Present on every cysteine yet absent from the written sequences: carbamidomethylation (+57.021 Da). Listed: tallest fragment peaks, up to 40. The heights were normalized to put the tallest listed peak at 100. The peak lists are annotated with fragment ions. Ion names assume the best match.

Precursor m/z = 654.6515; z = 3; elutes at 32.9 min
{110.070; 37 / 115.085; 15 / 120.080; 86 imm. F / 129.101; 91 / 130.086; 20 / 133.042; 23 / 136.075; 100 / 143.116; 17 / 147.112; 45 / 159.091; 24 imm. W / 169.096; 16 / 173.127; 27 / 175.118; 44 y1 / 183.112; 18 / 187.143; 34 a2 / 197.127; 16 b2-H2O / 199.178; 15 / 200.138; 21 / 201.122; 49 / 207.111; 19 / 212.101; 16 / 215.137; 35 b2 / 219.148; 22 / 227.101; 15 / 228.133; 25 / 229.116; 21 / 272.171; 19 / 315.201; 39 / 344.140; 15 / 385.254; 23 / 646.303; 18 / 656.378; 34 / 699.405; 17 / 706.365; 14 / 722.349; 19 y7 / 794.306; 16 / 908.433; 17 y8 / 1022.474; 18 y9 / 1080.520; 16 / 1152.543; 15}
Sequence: LTPNGDDVKNWGNFTAGR - high, 90%
Precursor mass error: -3.3 ppm | Matched intensity: 26% | Neutral mass: 1960.933 Da | Order taken from the database: L1-T2, P3-K9, G12-G17

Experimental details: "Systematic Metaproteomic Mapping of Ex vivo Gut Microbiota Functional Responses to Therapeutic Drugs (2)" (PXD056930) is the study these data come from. Recorded for this sample: organism: human gut metagenome; material: feces (ex vivo cultured gut microbiota). Digestion protease: trypsin. Instrument and fragmentation method: Orbitrap Exploris 480, HCD.